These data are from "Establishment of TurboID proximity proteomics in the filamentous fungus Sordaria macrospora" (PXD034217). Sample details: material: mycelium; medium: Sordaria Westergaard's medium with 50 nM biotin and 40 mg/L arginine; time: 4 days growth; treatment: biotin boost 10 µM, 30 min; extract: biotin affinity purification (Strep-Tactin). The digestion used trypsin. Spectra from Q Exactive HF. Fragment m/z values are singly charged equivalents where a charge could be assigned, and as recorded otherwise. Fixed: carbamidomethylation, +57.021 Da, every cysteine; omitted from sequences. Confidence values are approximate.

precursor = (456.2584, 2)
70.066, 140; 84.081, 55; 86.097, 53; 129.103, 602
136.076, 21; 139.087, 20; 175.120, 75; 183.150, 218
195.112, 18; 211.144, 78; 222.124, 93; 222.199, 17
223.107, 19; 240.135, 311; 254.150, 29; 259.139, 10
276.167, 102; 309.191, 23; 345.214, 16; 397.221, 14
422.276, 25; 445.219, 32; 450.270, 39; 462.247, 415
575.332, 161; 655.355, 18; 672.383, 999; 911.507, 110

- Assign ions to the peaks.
  - 672.383: y5
- 462.247: y3
- 240.135: b2
- 183.150: PI-CO internal
- 575.332: y4
- 70.066: Imm-P
- 911.507: prec
- 276.167: y2
- 222.124: b2-H2O
- 211.144: PI internal
- 175.120: y1
- 84.081: Imm-K-NH3
- 86.097: Imm-L/I
- 450.270: b4
- 445.219: y3-NH3
- 422.276: a4
- 309.191: a3
- 223.107: b2-NH3
- 655.355: y5-NH3
- 397.221: PIW internal
- 259.139: y2-NH3

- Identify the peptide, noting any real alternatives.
  [Gln->pyro-Glu]-QKPIWTR
Est. probability: 99%
Other possibilities: -

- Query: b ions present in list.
  b2 and b4.

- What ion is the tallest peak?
  mz=672.383; ion=y5; description=the last 5 residues (PIWTR), charge 1+

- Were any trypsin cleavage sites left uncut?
  Zero.